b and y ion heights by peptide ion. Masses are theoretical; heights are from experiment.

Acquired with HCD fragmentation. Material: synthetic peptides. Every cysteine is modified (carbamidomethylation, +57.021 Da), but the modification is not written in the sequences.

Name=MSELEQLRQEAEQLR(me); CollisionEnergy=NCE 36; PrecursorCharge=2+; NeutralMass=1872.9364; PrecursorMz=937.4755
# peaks
189.135=100 = y(1)
219.080=22 = b(2)
302.219=8 = y(2)
348.122=50 = b(3)
430.277=50 = y(3)
461.206=12 = b(4)
590.249=7 = b(5)
622.801=8 = b(10)++
630.357=54 = y(5)
642.855=62 = y(10)++
759.400=24 = y(6)
763.918=92 = y(12)++
871.955=21 = y(14)++
887.458=43 = y(7)
987.493=24 = b(8)
1244.594=36 = b(10)
1315.631=8 = b(11)
1444.674=59 = b(12)
1572.732=27 = b(13)
1685.816=20 = b(14)

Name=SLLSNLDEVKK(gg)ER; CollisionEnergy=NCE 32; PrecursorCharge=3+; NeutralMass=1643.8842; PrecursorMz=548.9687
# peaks
175.119=5 = y(1)
201.123=42 = b(2)
304.162=5 = y(2)
314.207=4 = b(3)
337.701=1 = y(4)++
387.235=2 = y(5)++
451.756=3 = y(6)++
509.270=9 = y(7)++
546.299=12 = y(3)
565.812=14 = y(8)++
622.833=25 = y(9)++
666.349=94 = y(10)++
674.394=15 = y(4)
722.891=100 = y(11)++
773.463=8 = y(5)
902.505=7 = y(6)
1017.532=15 = y(7)
1130.616=4 = y(8)
1244.659=1 = y(9)

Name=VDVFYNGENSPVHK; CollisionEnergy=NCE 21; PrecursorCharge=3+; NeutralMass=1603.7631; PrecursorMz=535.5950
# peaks
147.113=3 = y(1)
215.103=46 = b(2)
284.172=3 = y(2)
314.171=18 = b(3)
341.188=2 = y(6)++
434.220=2 = y(8)++
461.239=3 = b(4)
480.293=4 = y(4)
491.241=9 = y(9)++
567.325=2 = y(5)
572.773=50 = y(10)++
624.303=2 = b(5)
646.307=88 = y(11)++
681.368=5 = y(6)
695.841=100 = y(12)++
753.355=52 = y(13)++
867.432=3 = y(8)
981.475=3 = y(9)
1144.538=1 = y(10)

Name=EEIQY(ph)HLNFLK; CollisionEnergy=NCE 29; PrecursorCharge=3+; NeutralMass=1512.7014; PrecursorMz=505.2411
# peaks
147.113=46 = y(1)
259.092=16 = b(2)
260.197=21 = y(2)
261.158=4 = y(4)++
386.229=14 = y(6)++
407.265=14 = y(3)
507.744=100 = y(7)++
521.308=20 = y(4)
571.773=92 = y(8)++
628.315=91 = y(9)++
634.392=19 = y(5)
692.837=3 = y(10)++
771.451=16 = y(6)
1014.481=18 = y(7)

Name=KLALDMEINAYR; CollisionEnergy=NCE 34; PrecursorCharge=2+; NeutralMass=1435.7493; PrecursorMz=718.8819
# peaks
175.119=33 = y(1)
242.186=20 = b(2)
313.223=18 = b(3)
338.182=7 = y(2)
409.219=10 = y(3)
426.307=11 = b(4)
506.232=7 = y(8)++
523.262=16 = y(4)
541.334=10 = b(5)
636.346=26 = y(5)
672.375=2 = b(6)
765.389=25 = y(6)
801.417=5 = b(7)
896.429=64 = y(7)
1011.456=69 = y(8)
1124.541=44 = y(9)
1195.578=100 = y(10)
1308.662=38 = y(11)

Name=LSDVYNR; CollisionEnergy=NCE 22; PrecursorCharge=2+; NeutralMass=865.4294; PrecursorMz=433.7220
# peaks
175.119=2 = y(1)
201.123=44 = b(2)
289.162=6 = y(2)
316.150=18 = b(3)
333.664=1 = y(5)++
377.180=3 = y(6)++
415.219=6 = b(4)
452.225=44 = y(3)
551.294=23 = y(4)
666.321=100 = y(5)
753.353=76 = y(6)

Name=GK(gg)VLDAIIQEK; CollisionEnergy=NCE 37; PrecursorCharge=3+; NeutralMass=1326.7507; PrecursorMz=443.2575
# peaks
147.113=21 = y(1)
259.153=6 = y(4)++
276.155=41 = y(2)
300.167=41 = b(2)
314.177=5 = b(5)++
315.695=1 = y(5)++
399.235=46 = b(3)
404.214=36 = y(3)
512.319=8 = b(4)
517.298=100 = y(4)
627.346=7 = b(5)
630.382=18 = y(5)
698.383=16 = b(6)
701.419=8 = y(6)
811.467=1 = b(7)
816.446=11 = y(7)
929.530=1 = y(8)

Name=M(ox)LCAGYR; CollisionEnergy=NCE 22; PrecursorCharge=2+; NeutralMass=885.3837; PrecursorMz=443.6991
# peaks
175.119=6 = y(1)
261.127=29 = b(2)
313.639=6 = y(5)++
338.182=6 = y(2)
395.204=20 = y(3)
421.157=16 = b(3)
466.241=33 = y(4)
492.194=3 = b(4)
626.271=100 = y(5)
712.279=1 = b(6)
739.356=13 = y(6)